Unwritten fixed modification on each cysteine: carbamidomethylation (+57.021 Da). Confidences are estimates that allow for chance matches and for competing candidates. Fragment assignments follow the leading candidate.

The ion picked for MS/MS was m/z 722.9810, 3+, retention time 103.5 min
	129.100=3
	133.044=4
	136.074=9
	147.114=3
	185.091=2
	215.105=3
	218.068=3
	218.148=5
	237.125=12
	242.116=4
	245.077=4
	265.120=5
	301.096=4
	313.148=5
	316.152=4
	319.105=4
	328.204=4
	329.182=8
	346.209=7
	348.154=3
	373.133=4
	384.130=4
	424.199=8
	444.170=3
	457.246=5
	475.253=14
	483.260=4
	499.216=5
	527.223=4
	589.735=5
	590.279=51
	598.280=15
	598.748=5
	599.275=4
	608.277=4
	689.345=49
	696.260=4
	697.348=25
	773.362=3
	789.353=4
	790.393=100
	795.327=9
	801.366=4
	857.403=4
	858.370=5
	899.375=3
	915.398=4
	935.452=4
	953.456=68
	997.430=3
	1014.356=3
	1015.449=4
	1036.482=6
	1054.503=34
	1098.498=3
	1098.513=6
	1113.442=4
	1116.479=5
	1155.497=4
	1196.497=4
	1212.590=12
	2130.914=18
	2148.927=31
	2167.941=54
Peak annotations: immonium C(cam) 133.044, immonium Y 136.074, y1 147.114, b2 215.105, y2 218.148, int(TY-CO) 237.125, int(DE) 245.077, int(TY) 265.120, int(CGT-H2O) 301.096, int(TVD) 316.152, int(CGT) 319.105, y3-NH3 329.182, y3 346.209, int(DEQ) 373.133, int(DEQA) 444.170, y4-H2O 457.246, y4 475.253, y5 590.279, b6-H3PO4 598.280, y6 689.345, b6 696.260, b7-H3PO4 697.348, y7-NH3 773.362, y7 790.393, b7 795.327, y8-H2O 935.452, y8 953.456, b10-H3PO4 1015.449, y9-H2O 1036.482, y9 1054.503, b10 1113.442, y11 1212.590
Plausible peptides:
1. VDS[+79.9663]KGEVCGTTYTVDEQAK [0.99]
Monoisotopic mass: 2165.9188 Da
Error: +1.1 ppm
Cleavages seen: 13 of 18
Observed mass: 2165.921 Da
Residues whose order the peaks leave open: V1-D2, S3-E6, G9-T10

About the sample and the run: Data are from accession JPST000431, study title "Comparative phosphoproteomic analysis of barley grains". The sample was digested using trypsin. Data were collected on TripleTOF 5600.